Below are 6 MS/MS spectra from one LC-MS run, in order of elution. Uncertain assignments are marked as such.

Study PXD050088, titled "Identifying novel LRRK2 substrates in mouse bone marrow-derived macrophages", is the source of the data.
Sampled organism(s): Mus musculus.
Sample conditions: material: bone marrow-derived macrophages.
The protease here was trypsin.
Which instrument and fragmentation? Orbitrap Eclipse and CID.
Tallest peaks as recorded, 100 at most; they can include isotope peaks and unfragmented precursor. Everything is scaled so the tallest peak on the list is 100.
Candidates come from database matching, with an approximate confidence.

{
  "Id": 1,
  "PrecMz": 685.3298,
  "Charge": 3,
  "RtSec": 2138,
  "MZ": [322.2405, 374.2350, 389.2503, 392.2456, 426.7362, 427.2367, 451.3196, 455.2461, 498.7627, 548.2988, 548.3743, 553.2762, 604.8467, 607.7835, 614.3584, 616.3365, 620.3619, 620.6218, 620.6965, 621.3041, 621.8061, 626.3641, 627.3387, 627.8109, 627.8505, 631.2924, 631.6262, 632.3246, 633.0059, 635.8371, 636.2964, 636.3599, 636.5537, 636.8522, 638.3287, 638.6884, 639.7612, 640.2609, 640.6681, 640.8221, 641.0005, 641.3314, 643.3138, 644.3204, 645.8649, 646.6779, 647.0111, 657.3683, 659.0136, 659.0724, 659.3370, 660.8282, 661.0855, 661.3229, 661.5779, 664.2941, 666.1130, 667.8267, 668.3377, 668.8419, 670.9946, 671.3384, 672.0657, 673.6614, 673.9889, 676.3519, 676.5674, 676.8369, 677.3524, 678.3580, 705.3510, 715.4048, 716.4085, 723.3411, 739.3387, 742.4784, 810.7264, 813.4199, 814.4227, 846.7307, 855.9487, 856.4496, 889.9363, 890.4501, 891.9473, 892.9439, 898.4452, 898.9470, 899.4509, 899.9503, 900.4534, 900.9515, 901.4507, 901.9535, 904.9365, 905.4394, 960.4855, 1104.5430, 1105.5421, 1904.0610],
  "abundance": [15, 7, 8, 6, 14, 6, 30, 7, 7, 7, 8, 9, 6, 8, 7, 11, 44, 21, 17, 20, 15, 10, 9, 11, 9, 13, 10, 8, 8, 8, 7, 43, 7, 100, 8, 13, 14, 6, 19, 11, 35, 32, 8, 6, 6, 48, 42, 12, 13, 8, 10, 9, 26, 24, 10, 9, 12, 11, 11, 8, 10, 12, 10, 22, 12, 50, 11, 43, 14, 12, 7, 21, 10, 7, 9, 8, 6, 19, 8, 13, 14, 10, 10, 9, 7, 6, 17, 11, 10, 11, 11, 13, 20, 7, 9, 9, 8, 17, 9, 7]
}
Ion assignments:
389.2503  y3 +TLR
813.4199  y7
960.4855  y8 +F
1104.5430  y10 +GS
621.3041  y11(2+) +H
659.3370  y6-17
705.3510  y13-98(2+)
616.3365  b3-98
715.4048  b4-98
426.7362  b5-98(2+)
455.2461  b6-98(2+)
498.7627  b7-98(2+)
640.8221  b9-98(2+)
427.2367  b5-98(2+)+i
621.8061  y11(2+)+i
716.4085  b4-98+i
814.4227  y7+i
1105.5421  y10+i
Possible identities:
#1 [TMTpro]-QNS[Phospho]VHGSFHSAETLR	near certain
Mass error: -1.3 ppm
Share of listed intensity explained: 14%
Precursor neutral mass: 2052.968 Da
Residues the ladder does not order: Q1-V4, G6-S7, H9-E12, T13-R15

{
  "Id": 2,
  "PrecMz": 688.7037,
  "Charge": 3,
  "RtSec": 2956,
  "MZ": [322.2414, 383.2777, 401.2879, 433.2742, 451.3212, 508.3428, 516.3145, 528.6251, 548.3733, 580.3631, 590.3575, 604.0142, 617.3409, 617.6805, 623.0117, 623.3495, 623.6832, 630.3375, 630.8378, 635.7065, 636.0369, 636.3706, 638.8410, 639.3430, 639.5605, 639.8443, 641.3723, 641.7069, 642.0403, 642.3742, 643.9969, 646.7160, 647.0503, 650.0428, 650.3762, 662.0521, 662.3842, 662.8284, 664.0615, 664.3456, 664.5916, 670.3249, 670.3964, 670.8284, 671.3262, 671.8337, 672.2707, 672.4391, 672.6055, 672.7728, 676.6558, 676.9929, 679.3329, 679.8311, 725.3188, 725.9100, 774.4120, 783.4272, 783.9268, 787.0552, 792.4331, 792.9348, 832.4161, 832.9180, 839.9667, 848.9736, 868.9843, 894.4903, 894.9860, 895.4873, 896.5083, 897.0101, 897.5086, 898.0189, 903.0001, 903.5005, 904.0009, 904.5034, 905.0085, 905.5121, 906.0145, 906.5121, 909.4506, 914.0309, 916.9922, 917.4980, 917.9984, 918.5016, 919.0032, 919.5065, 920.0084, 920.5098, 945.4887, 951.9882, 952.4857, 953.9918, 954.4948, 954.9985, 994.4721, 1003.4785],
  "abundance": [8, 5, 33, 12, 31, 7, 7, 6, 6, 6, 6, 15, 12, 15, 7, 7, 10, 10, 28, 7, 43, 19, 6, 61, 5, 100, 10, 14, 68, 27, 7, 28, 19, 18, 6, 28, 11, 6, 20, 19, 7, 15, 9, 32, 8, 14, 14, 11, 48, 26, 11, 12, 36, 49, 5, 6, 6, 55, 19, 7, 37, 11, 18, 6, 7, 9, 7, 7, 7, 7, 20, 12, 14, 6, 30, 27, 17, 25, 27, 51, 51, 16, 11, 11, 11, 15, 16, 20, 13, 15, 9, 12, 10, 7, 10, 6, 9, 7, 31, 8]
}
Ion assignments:
401.2879  y3 +ILR
516.3145  y4 +D
774.4120  y6 +EE
590.3575  b2 +[TMTpro]-ER
832.4161  b8(2+)
945.4887  b10(2+) +IL
383.2777  y3-18
725.9100  b7-98(2+)
783.4272  b8-98(2+)
839.9667  b9-98(2+)
896.5083  b10-98(2+)
783.9268  b8-98(2+)+i
832.9180  b8(2+)+i
897.0101  b10-98(2+)+i
897.5086  b10-98(2+)+2i
Possible identities:
#1 [TMTpro]-ERS[Phospho]K[TMTpro]TEEDILR	toss-up
#2 [TMTpro]-ERSK[TMTpro]T[Phospho]EEDILR	long shot
Precursor neutral mass: 2063.089 Da

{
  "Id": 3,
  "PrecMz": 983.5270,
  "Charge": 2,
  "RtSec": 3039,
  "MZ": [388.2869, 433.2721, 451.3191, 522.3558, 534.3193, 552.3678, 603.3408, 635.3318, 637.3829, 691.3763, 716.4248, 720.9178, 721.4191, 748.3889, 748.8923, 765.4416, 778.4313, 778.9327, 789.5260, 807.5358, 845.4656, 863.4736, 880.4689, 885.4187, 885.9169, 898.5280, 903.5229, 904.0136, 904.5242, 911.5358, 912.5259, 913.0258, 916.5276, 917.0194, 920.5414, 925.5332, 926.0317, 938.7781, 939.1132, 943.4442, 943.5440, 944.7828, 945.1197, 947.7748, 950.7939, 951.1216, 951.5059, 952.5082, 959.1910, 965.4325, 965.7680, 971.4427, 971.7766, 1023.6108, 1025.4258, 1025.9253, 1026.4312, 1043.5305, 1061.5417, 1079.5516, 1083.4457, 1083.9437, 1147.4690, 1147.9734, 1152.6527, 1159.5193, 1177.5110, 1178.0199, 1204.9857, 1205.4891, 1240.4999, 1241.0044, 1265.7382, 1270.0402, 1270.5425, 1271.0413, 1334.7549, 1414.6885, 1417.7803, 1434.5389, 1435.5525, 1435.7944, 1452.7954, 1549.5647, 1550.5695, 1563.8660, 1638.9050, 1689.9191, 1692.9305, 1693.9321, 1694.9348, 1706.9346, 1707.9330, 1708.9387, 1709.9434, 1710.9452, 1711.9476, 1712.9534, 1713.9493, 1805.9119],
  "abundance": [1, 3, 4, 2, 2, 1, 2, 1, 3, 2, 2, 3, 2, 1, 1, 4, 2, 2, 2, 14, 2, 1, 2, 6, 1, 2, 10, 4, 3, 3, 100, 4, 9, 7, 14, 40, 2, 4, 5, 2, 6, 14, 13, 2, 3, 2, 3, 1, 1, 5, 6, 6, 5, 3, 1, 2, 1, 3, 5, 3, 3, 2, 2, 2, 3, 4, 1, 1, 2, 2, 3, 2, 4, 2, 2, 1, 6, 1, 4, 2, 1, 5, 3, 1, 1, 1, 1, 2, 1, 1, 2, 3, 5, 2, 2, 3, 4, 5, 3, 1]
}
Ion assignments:
451.3191  y1 +K[TMTpro]
552.3678  y2 +T
807.5358  y4 +RV
1023.6108  y6 +TD
1152.6527  y7 +E
1265.7382  y8 +I
433.2721  b1 +[TMTpro]-Q
534.3193  b2 +T
943.4442  b5 +S[Phospho]IE
1159.5193  b7 +TD
1414.6885  b9 +RV
789.5260  y4-18
1334.7549  y9-98
1435.7944  y10-98
603.3408  b3-98
716.4248  b4-98
845.4656  b5-98
1061.5417  b7-98
Possible identities:
#1 [TMTpro]-QTS[Phospho]IETDRVTK[TMTpro]	near certain
Mass error: -1.8 ppm
Share of listed intensity explained: 14%
Precursor neutral mass: 1965.039 Da
Residues the ladder does not order: T6-D7, R8-V9

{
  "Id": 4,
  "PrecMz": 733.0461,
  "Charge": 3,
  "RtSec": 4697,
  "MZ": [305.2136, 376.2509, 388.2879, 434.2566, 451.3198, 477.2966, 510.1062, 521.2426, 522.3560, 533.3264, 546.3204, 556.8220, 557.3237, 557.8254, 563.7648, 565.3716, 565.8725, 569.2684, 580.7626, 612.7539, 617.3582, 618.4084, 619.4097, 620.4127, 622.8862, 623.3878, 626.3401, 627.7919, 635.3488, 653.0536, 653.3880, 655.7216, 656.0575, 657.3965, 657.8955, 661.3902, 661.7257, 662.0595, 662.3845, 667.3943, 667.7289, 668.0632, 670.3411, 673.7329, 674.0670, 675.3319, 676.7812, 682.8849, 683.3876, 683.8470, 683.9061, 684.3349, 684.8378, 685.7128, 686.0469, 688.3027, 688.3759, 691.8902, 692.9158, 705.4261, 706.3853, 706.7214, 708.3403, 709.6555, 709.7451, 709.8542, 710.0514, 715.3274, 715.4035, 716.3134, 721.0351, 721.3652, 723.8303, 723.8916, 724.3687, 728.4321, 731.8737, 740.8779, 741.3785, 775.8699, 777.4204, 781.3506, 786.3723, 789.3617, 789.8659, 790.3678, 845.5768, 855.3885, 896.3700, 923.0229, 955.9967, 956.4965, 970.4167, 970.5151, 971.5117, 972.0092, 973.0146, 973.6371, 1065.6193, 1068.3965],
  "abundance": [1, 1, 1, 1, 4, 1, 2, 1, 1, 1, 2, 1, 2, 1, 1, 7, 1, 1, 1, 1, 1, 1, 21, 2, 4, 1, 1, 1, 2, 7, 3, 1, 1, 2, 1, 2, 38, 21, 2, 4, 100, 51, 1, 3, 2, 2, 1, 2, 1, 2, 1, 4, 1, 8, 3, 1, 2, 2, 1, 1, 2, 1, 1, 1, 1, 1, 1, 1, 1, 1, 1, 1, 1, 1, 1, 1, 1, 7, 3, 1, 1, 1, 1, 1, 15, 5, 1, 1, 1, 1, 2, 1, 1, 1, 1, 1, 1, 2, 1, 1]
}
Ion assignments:
451.3198  y1 +K[TMTpro]
522.3560  y2 +A
619.4097  y3 +P
845.5768  y5 +II
973.6371  y6 +Q
565.3716  y7(2+) +R
622.8862  y8(2+) +D
706.3853  y9(2+) +S[Phospho]
777.4204  y11(2+) +AA
376.2509  b1 +[TMTpro]-A
477.2966  b2 +T
715.3274  b4 +S[Phospho]A
786.3723  b5 +A
1068.3965  b7 +S[Phospho]D
612.7539  b8(2+) +R
676.7812  b9(2+) +Q
789.8659  b11(2+) +II
657.3965  y9-98(2+)
692.9158  y10-98(2+)
728.4321  y11-98(2+)
546.3204  b3-98
617.3582  b4-98
855.3885  b6-98
970.4167  b7-98
563.7648  b8-98(2+)
627.7919  b9-98(2+)
684.3349  b10-98(2+)
740.8779  b11-98(2+)
781.3506  b11-17(2+)
305.2136  tag ion
565.8725  y7(2+)+i
620.4127  y3+i
623.3878  y8(2+)+i
657.8955  y9-98(2+)+i
684.8378  b10-98(2+)+i
741.3785  b11-98(2+)+i
790.3678  b11(2+)+i
Possible identities:
#1 [TMTpro]-ATS[Phospho]AAS[Phospho]DRQIIPAK[TMTpro]	likely
#2 [TMTpro]-AT[Phospho]SAAS[Phospho]DRQIIPAK[TMTpro]	long shot
Precursor neutral mass: 2196.116 Da

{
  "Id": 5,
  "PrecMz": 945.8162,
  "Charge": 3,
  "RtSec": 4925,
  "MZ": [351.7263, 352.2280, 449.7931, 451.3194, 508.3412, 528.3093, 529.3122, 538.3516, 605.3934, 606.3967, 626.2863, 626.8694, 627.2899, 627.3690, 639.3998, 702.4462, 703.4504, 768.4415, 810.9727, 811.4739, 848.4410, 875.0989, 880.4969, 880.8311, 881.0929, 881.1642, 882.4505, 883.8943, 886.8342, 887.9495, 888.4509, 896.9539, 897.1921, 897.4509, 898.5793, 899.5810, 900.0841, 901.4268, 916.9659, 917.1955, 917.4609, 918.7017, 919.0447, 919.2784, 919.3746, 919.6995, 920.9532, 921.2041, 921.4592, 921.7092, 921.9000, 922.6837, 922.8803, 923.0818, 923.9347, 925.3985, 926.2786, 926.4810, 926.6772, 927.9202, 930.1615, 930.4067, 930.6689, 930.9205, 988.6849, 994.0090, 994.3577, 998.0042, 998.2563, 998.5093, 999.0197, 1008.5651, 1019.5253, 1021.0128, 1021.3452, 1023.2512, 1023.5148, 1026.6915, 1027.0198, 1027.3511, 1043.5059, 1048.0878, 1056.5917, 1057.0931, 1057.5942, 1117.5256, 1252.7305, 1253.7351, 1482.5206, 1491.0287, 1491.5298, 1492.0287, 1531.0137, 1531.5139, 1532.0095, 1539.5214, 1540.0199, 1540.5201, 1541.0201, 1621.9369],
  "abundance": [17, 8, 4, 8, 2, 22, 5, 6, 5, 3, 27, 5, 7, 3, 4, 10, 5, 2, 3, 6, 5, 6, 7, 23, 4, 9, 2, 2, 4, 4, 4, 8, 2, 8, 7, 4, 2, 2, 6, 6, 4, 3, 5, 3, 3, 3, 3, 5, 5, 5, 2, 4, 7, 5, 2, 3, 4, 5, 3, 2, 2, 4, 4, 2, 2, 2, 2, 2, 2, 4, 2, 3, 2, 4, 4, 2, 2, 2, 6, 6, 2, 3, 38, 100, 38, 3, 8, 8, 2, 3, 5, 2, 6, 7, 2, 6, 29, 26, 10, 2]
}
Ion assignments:
898.5793  y5
449.7931  y5(2+)
1252.7305  y8 +PQE
626.8694  y8(2+)
810.9727  y12(2+)
1056.5917  y17(2+)
1048.0878  y17-17(2+)
626.2863  b3-98
1117.5256  b8-98
627.2899  b3-98+i
627.3690  y8(2+)+i
811.4739  y12(2+)+i
899.5810  y5+i
1253.7351  y8+i
Possible identities:
#1 [TMTpro]-S[Phospho]AT[Phospho]PPPAEPASLPQEPPK[TMTpro]PR	toss-up
Precursor neutral mass: 2834.427 Da

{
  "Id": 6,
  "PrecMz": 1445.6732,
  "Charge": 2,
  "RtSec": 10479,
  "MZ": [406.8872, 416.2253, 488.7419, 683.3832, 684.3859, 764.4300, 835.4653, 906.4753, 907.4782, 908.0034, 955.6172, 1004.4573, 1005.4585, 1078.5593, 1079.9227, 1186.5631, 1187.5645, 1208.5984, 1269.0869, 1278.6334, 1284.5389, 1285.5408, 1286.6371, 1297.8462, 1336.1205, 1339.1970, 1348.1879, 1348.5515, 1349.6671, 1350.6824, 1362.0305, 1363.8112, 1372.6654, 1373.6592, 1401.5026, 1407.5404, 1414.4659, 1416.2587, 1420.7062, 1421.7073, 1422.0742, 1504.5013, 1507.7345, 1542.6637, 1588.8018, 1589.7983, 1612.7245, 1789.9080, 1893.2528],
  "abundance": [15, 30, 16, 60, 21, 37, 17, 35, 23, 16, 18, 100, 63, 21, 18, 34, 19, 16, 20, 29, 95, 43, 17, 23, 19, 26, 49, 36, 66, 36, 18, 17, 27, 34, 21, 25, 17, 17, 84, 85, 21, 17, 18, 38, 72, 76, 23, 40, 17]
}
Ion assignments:
416.2253  y4
683.3832  y7 +PGL
1004.4573  y10 +PGS[Phospho]
1284.5389  y12 +S[Phospho]L
1612.7245  y16
764.4300  b9
835.4653  b10 +A
1078.5593  b13 +GGE
1278.6334  b15 +EA
1349.6671  b16 +A
1420.7062  b17 +A
1507.7345  b18 +S
906.4753  y10-98
1186.5631  y12-98
1372.6654  y14-98
1588.8018  b19-18
684.3859  y7+i
907.4782  y10-98+i
1005.4585  y10+i
1187.5645  y12-98+i
1285.5408  y12+i
1373.6592  y14-98+i
1421.7073  b17+i
1589.7983  b19-18+i
Possible identities:
#1 [Acetyl]-AAAVAGPLAAGGEEAAASVS[Phospho]LPGS[Phospho]PGLPGSR	very likely
Mass error: +0.3 ppm
Share of listed intensity explained: 66%
Precursor neutral mass: 2889.332 Da
Residues the ladder does not order: A1-A9, G11-E13, E14-A15, S20-L21, P22-S24, P25-L27, P28-R31